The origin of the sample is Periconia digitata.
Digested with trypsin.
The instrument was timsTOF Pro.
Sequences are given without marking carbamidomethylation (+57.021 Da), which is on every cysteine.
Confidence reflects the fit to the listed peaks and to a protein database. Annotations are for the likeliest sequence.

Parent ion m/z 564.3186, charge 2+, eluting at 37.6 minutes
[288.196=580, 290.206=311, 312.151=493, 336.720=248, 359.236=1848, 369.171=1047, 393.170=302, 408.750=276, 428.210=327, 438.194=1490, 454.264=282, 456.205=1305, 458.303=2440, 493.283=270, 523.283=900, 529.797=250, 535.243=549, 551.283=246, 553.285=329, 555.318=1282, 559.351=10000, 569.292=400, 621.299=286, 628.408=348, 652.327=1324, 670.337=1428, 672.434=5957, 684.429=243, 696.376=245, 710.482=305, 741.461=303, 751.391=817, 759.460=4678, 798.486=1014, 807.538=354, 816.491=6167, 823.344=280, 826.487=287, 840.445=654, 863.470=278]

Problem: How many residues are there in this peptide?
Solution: The peptide has 11 residues.

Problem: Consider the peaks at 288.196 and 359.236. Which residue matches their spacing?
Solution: A residue mass of 71.037, that of alanine (A), matches the observed gap of 71.040.

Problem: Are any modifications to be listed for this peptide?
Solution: Yes, specifically cyclisation to pyroglutamate on the N-terminus.

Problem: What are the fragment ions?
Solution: 288.20 (y2 +LR) | 359.24 (y3 +A) | 458.30 (y4 +V) | 559.35 (y5 +T) | 672.43 (y6 +L) | 336.72 (y6²⁺) | 759.46 (y7 +S) | 816.49 (y8 +G) | 408.75 (y8²⁺) | 312.15 (b3 +[Gln->pyro-Glu]-QSL) | 369.17 (b4 +G) | 456.21 (b5 +S) | 569.29 (b6 +L) | 670.34 (b7 +T) | 840.45 (b9 +VA) | 741.46 (y7-H2O) | 798.49 (y8-H2O) | 438.19 (b5-H2O) | 551.28 (b6-H2O) | 652.33 (b7-H2O) | 751.39 (b8-H2O) | 428.21 (a5) | 555.32 (precursor-H2O²⁺)

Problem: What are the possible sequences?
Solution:
1) [Gln->pyro-Glu]-QSLGSLTVALR, 99%

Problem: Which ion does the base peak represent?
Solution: m/z 559.351: y5, the last 5 residues (TVALR), charge 1+.